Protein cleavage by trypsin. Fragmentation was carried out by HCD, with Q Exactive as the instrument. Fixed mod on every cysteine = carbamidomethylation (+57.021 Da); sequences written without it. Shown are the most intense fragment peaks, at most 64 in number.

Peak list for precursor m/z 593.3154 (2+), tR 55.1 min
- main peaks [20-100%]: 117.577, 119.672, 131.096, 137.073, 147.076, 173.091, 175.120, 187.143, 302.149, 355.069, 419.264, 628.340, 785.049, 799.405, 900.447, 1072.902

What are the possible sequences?
ATLTGNQEPVR
Confidence in the match: almost certain

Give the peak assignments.
m/z 173.091: b2
m/z 175.120: y1
m/z 628.340: y5
m/z 799.405: y7
m/z 900.447: y8

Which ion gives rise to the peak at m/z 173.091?
That's b2 at m/z 173.091, in other words the first 2 residues (AT), charge 1+.

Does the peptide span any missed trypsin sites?
Missed cleavages: none.

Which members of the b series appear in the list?
b2.

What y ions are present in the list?
y1, y5, y7 and y8.